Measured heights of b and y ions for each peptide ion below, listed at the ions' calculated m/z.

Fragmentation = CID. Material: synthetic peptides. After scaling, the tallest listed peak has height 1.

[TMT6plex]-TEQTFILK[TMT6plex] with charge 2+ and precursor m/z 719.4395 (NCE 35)
331.22,0.23 <b1> / 375.26,0.04 <y4++> / 376.28,1.00 <y1> / 425.78,0.01 <y5++> / 460.26,0.62 <b2> /
489.36,0.77 <y2> / 554.33,0.07 <y7++> / 588.32,0.41 <b3> / 602.44,0.65 <y3> / 689.37,0.60 <b4> /
749.51,0.55 <y4> / 836.44,0.57 <b5> / 850.56,0.62 <y5> / 949.52,0.85 <b6> / 978.62,0.65 <y6> /
1062.60,0.85 <b7> / 1107.66,0.41 <y7>

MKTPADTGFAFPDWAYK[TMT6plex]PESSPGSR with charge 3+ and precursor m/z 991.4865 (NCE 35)
360.17,0.01 <y7++> / 361.19,0.15 <b3> / 401.69,0.01 <b8++> / 416.23,0.07 <y4> / 458.24,0.02 <b4> /
475.23,0.02 <b9++> / 503.26,0.03 <y5> / 529.28,0.04 <b5> / 584.28,0.01 <b11++> / 587.32,0.08 <y9++> /
590.29,0.20 <y6> / 632.81,0.01 <b12++> / 644.31,0.41 <b6> / 668.86,0.08 <y10++> / 690.32,0.01 <b13++> /
704.38,0.05 <y11++> / 719.33,0.03 <y7> / 745.35,0.05 <b7> / 783.36,0.03 <b14++> / 797.41,0.89 <y12++> /
802.38,0.15 <b8> / 816.38,0.61 <y8> / 818.88,0.08 <b15++> / 854.93,0.03 <y13++> / 900.41,0.02 <b16++> /
903.45,0.47 <y14++> / 949.44,0.14 <b9> / 976.99,0.06 <y15++> / 1012.51,0.11 <y16++> / 1020.48,0.26 <b10> /
1079.04,0.53 <b17++> / 1086.04,0.03 <y17++> / 1114.55,0.10 <y18++> / 1127.56,0.02 <b18++> / 1165.08,0.79 <y19++> /
1167.55,0.34 <b11> / 1173.64,0.12 <y9> / 1192.09,0.20 <b19++> / 1222.59,0.07 <y20++> / 1235.60,0.04 <b20++> /
1258.11,0.02 <y21++> / 1264.60,0.02 <b12> / 1279.12,0.05 <b21++> / 1306.63,1.00 <y22++> / 1327.64,0.01 <b22++> /
1336.71,0.13 <y10> / 1356.15,0.01 <b23++> / 1357.16,0.02 <y23++> / 1379.63,0.42 <b13> / 1399.67,0.08 <b24++> /
1407.74,0.18 <y11> / 1421.21,0.01 <y24++> / 1565.71,0.01 <b14> / 1593.82,0.10 <y12> / 1636.75,0.02 <b15> /
1708.85,0.01 <y13> / 1799.81,0.02 <b16> / 1805.90,0.13 <y14> / 1952.97,0.01 <y15>

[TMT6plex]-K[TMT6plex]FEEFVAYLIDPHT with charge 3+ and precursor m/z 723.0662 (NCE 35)
235.11,0.07 <y4++> / 354.18,0.09 <y3> / 496.79,0.01 <b4++> / 570.33,0.01 <b5++> / 582.29,0.01 <y5> /
587.43,0.01 <b1> / 619.86,0.05 <b6++> / 655.38,0.06 <b7++> / 695.37,0.03 <y6> / 736.91,0.11 <b8++> /
793.46,0.14 <b9++> / 850.00,0.05 <b10++> / 907.51,1.00 <b11++>

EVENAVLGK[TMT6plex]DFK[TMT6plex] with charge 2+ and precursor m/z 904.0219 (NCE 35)
376.28,0.46 <y1> / 472.20,0.08 <b4> / 523.34,1.00 <y2> / 583.37,0.23 <y6++> / 632.91,0.23 <y7++> /
638.37,0.23 <y3> / 668.42,0.23 <y8++> / 716.39,0.54 <b11++> / 725.45,0.69 <y9++> / 789.97,0.62 <y10++> /
812.41,0.23 <b8> / 839.50,0.92 <y11++> / 995.63,0.15 <y4> / 1052.65,0.69 <y5> / 1165.73,0.54 <y6> /
1264.80,0.23 <y7> / 1431.77,0.15 <b11> / 1449.88,0.08 <y9> / 1578.93,0.38 <y10>

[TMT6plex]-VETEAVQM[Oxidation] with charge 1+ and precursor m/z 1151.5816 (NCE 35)
458.28,0.08 <b2> / 464.22,0.01 <y4> / 559.33,0.10 <b3> / 688.37,0.21 <b4> / 694.31,0.02 <y6> /
759.41,0.51 <b5> / 823.35,0.02 <y7> / 858.48,1.00 <b6> / 986.54,0.73 <b7>

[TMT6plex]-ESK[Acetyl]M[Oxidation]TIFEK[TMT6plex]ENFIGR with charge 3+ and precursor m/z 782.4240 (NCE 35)
232.14,0.03 <y2> / 303.67,0.02 <y5++> / 308.68,0.01 <b3++> / 345.22,0.07 <y3> / 359.21,0.19 <b1> /
382.20,0.03 <b4++> / 432.72,0.06 <b5++> / 446.24,0.07 <b2> / 489.26,0.04 <b6++> / 492.29,0.10 <y4> /
546.82,1.00 <y7++> / 562.80,0.02 <b7++> / 606.34,0.52 <y5> / 611.34,0.11 <y8++> / 616.35,0.20 <b3> /
627.32,0.05 <b8++> / 684.88,0.31 <y9++> / 735.38,0.08 <y6> / 741.42,0.37 <y10++> / 763.39,0.89 <b4> /
791.94,0.12 <y11++> / 805.95,0.19 <b9++> / 864.43,0.06 <b5> / 865.46,0.13 <y12++> / 870.47,0.53 <b10++> /
927.49,0.21 <b11++> / 950.51,0.07 <y13++> / 977.52,0.12 <b6> / 994.03,0.35 <y14++> / 1001.02,0.36 <b12++> /
1057.57,0.10 <b13++> / 1086.08,0.24 <b14++> / 1092.64,0.12 <y7> / 1124.59,0.07 <b7> / 1221.68,0.43 <y8> /
1253.63,0.12 <b8> / 1368.75,0.10 <y9> / 1481.83,0.01 <y10>

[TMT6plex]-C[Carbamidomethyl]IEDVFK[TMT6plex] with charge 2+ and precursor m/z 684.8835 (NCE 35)
376.28,0.22 <y1> / 390.20,0.27 <b1> / 503.28,0.13 <b2> / 523.34,0.29 <y2> / 622.41,0.91 <y3> /
632.33,0.24 <b3> / 737.44,0.25 <y4> / 747.35,1.00 <b4> / 846.42,0.25 <b5> / 866.48,0.25 <y5> /
979.57,0.26 <y6> / 993.49,0.15 <b6>